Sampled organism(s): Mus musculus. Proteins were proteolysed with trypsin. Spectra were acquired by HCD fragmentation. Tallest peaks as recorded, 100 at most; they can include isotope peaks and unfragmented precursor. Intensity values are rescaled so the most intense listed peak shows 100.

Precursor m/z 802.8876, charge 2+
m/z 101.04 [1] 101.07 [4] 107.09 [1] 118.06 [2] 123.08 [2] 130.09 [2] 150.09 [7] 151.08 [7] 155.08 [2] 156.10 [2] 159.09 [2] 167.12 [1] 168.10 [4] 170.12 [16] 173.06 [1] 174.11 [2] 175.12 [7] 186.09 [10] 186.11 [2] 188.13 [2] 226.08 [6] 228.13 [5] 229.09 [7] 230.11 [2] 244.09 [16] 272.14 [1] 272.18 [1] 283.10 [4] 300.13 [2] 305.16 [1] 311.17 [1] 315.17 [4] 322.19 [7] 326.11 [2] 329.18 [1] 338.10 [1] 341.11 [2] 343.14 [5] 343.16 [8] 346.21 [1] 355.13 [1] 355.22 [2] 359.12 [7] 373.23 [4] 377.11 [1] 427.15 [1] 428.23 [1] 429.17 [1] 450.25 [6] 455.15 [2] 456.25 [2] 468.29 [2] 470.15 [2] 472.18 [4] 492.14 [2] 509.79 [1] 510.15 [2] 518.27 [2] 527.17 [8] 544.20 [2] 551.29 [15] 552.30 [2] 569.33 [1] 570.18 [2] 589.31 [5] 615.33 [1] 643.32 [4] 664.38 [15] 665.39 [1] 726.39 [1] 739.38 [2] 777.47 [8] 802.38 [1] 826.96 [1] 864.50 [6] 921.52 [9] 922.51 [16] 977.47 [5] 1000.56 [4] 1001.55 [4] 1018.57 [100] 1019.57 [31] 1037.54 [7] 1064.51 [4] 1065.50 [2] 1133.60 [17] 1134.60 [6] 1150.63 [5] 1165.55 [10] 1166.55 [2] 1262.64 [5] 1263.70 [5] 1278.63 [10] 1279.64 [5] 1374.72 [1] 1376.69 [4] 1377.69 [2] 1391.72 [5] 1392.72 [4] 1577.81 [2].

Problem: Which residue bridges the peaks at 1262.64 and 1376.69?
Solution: Delta = 114.05; match: asparagine (N) (residue mass 114.04).

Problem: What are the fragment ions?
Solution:
m/z 175.12: y1 +R
m/z 322.19: y2 +F
m/z 450.25: y3 +Q
m/z 551.29: y4 +T
m/z 664.38: y5 +L
m/z 777.47: y6 +L
m/z 864.50: y7 +S
m/z 921.52: y8 +G
m/z 1018.57: y9 +P
m/z 509.79: y9^2
m/z 1133.60: y10 +D
m/z 1262.64: y11 +E
m/z 1376.69: y12 +N
m/z 101.04: b1 +[Carbamyl]-G
m/z 229.09: b2 +Q
m/z 343.14: b3 +N
m/z 472.18: b4 +E
m/z 305.16: y2-NH3
m/z 1000.56: y9-H2O
m/z 1001.55: y9-NH3
m/z 326.11: b3-NH3
m/z 455.15: b4-NH3
m/z 570.18: b5-NH3
m/z 155.08: PG internal
m/z 226.08: NE-H2O internal
m/z 230.11: TQ internal
m/z 244.09: NE internal
m/z 341.11: NED-H2O internal
m/z 359.12: NED internal
m/z 468.29: PGSLL internal
m/z 569.33: PGSLLT internal
m/z 101.07: immonium Q
m/z 552.30: y4 isotope
m/z 665.39: y5 isotope
m/z 1019.57: y9 isotope
m/z 1134.60: y10 isotope
m/z 1377.69: y12 isotope

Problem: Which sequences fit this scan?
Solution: [Carbamyl]-GQNEDPGSLLTQFR
Posterior probability: 85%
Close rivals: -

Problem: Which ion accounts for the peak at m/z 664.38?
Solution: m/z 664.38 is assigned as y5, that is, the last 5 residues (LTQFR), charge 1+.

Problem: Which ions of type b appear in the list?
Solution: b1, b2, b3 and b4.

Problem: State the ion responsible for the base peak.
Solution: m/z 1018.57 is identified as y9, representing the last 9 residues (PGSLLTQFR), charge 1+.

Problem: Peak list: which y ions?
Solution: y1, y2, y3, y4, y5, y6, y7, y8, y9, y10, y11 and y12.